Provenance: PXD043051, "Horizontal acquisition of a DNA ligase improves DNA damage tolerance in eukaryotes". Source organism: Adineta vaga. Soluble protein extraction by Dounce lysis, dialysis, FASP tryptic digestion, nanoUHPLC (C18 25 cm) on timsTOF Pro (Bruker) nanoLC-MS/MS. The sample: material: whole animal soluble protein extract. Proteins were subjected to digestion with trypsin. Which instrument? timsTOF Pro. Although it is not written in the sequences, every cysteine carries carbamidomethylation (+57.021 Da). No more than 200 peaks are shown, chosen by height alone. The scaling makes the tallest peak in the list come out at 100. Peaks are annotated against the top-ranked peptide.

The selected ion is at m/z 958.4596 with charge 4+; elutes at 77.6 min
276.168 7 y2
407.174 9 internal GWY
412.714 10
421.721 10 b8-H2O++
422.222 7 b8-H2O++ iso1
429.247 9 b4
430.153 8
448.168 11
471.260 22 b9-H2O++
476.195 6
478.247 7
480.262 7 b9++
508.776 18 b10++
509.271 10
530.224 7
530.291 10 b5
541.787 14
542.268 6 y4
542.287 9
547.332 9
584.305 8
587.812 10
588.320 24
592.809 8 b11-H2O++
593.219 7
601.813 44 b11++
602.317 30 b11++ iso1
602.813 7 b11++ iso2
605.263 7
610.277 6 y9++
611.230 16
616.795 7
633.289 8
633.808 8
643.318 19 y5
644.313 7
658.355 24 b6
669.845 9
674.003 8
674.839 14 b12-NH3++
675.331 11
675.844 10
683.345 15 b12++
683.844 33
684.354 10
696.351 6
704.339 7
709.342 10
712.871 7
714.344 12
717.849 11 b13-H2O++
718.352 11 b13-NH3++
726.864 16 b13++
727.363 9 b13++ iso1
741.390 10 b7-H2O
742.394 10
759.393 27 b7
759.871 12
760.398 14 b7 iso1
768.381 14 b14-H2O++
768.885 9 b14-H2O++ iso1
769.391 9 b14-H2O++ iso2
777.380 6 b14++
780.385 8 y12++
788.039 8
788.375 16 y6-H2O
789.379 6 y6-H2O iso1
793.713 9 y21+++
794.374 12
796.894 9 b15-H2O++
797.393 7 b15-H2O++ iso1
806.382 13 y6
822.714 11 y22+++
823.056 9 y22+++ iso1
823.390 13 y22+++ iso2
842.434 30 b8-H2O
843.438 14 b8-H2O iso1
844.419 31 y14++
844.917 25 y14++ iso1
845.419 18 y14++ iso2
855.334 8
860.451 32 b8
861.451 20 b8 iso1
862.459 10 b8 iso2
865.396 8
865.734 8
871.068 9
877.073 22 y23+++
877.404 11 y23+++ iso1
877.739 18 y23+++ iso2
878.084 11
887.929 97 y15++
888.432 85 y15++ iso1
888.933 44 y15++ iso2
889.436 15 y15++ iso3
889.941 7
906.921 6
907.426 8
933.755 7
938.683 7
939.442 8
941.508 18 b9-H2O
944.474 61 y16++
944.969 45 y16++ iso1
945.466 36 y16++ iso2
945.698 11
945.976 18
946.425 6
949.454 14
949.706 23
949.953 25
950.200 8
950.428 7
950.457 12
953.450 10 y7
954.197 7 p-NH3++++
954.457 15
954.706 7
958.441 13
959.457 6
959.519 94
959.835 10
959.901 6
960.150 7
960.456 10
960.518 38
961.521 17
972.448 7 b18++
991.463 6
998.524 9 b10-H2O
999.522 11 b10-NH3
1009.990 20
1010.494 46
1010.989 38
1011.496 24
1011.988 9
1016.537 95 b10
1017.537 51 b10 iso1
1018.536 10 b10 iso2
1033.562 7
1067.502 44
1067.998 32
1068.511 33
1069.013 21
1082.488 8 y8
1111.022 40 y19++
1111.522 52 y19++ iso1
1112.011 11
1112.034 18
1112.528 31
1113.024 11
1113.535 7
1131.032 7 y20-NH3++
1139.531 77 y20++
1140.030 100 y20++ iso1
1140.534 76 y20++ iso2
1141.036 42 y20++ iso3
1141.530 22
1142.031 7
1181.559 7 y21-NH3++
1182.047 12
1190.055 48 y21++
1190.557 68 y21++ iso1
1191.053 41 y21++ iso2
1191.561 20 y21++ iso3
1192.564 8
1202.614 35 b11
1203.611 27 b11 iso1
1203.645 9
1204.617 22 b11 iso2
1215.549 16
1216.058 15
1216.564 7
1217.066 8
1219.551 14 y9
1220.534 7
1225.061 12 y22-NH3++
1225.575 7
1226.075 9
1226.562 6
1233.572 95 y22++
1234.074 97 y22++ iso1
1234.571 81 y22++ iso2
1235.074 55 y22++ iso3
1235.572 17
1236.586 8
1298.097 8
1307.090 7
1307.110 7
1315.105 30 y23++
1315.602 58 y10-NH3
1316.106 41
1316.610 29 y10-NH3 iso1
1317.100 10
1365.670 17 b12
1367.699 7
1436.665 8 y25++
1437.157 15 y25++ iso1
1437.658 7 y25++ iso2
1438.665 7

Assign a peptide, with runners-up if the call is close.
KVNSTQTTVGWYSTGADM(+15.99)ISGANLIHEFYTHETR
ID confidence: almost certain

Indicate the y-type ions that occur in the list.
y2, y4, y5, y6, y7, y8, y9, y12, y14, y15, y16, y19, y20, y21, y22, y23 and y25.

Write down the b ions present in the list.
b4, b5, b6, b7, b8, b9, b10, b11, b12, b13, b14 and b18.

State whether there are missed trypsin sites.
1 missed, following K1.

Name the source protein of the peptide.
MPN domain-containing protein (JYZ213_LOCUS8406, A0A813WTZ3, Adineta steineri), residues 506 to 539; it is shared, with other genes numbering 4.